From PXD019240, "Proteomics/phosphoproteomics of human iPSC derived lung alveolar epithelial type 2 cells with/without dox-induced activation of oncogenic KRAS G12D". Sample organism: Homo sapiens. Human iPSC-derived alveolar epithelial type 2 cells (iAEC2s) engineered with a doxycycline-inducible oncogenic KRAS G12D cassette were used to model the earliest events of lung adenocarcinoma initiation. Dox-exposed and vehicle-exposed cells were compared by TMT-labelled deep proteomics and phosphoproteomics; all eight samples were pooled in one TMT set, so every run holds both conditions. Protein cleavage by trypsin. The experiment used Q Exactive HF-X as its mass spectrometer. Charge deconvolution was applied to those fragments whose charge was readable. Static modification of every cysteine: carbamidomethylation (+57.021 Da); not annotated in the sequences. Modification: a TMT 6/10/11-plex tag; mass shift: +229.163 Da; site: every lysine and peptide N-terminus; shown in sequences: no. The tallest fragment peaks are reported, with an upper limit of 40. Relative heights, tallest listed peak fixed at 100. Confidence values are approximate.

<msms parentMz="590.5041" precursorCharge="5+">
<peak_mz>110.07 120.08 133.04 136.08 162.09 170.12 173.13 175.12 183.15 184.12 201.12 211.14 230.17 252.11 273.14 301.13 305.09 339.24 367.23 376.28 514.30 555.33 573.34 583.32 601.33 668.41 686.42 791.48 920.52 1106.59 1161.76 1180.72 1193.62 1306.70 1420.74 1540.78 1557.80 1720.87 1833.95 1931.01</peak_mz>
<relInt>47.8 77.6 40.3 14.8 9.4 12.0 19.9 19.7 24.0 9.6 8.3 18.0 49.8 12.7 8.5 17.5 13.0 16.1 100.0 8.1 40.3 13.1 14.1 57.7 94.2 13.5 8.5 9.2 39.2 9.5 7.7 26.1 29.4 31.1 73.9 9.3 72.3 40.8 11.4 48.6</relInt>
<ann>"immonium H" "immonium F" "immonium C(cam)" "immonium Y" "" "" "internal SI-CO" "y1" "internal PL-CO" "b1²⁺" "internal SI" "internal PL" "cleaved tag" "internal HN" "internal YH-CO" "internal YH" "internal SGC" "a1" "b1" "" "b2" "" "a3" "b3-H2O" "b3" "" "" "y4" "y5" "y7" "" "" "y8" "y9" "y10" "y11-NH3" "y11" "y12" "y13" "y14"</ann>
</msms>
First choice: HFSISGCPLYHNLSADECKVR, near certain
PTMs: only the fixed ones | Formula: C123[13C]8H204N34[15N]2O37S2 | Monoisotopic mass: 2947.4839 Da | Matched intensity: 92% | Bonds covered: 14 of 20 | Source protein: Histone acetyltransferase KAT7 (KAT7, O95251) | Location: 203-223 | Organism: Homo sapiens | Precursor neutral mass: 2947.484 Da